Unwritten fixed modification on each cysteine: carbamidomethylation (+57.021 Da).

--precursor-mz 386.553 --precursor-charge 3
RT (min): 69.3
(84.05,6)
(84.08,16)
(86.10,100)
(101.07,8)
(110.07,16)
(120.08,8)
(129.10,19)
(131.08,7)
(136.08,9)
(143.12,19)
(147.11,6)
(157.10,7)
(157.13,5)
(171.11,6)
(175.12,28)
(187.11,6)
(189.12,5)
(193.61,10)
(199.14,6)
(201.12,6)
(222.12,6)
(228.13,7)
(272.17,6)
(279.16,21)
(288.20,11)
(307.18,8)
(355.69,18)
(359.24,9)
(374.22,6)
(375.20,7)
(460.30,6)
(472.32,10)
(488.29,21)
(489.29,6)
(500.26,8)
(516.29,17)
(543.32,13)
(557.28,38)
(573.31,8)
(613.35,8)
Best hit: KVM[Oxidation]ILGGGPNR, 0.99
PTMs: oxidation on M3
Chemical formula: C49H88N16O14S
Calculated monoisotopic mass: 1156.6387 Da
Explained intensity: 50%
Bond coverage: 7 of 10
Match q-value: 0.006
Order not shown by the fragments: K1-M3, P9-N10
Fragment ions: y1 at 175.12, y3^2 at 193.61, y4^2 at 222.12, y5 at 500.26, y6 at 557.28, b3 at 375.20, b4 at 488.29, LG-CO internal at 143.12, LG internal at 171.11, LGG internal at 228.13, imm. K-NH3 at 84.08, imm. L/I at 86.10

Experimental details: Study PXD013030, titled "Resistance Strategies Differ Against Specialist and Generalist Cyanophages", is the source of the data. Sample conditions: organism: Synechococcus; treatment: cyanophage infection. For digestion, trypsin was used. Spectra were acquired by HCD fragmentation; the instrument was Q Exactive.